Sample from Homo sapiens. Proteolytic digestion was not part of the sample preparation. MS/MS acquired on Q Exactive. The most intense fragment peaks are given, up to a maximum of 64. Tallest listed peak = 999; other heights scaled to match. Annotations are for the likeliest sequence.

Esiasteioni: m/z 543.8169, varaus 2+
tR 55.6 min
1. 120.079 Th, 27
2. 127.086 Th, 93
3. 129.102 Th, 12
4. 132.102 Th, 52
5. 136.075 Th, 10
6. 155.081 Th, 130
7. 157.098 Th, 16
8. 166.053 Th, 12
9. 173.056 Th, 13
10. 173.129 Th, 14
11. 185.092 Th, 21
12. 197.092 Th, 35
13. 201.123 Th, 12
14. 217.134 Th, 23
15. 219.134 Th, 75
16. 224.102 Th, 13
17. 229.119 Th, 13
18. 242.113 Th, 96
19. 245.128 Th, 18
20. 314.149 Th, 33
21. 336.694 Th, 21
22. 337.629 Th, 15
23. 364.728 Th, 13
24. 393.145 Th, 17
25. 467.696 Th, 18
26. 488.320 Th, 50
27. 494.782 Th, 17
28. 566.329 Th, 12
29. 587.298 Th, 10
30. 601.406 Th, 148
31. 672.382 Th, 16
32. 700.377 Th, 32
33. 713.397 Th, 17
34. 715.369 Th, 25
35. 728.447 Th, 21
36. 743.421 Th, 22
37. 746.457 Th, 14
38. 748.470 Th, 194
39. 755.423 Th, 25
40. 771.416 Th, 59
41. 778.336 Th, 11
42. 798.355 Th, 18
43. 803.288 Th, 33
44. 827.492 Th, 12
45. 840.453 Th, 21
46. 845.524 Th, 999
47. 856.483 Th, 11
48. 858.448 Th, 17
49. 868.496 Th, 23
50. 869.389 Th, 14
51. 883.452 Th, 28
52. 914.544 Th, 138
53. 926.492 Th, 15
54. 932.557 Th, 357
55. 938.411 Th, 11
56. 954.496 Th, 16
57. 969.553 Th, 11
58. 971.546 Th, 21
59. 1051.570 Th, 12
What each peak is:
| m/z | ion |
|---|---|
| 219.134 | y2 |
| 488.320 | y4 |
| 601.406 | y5 |
| 748.470 | y6 |
| 845.524 | y7 |
| 932.557 | y8 |
| 155.081 | b2 |
| 242.113 | b3 |
| 755.423 | b7 |
| 868.496 | b8 |
| 969.553 | b9 |
| 201.123 | y2-H2O |
| 914.544 | y8-H2O |
| 224.102 | b3-H2O |
| 127.086 | a2 |
| 157.098 | PS-CO internal |
| 185.092 | PS internal |
| 217.134 | PF-CO internal |
| 245.128 | PF internal |
| 728.447 | PFLRIT internal |
| 120.079 | imm. F |
Best match: GPSPFLRITV (99%)
PTMs: none
Theoretical neutral mass: 1085.6233 Da
Share of listed intensity explained: 77%
Bonds covered: 8 of 9
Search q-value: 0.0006
Taxon: Homo sapiens
Measured neutral mass: 1085.619 Da
Residues the ladder does not order: G1-P2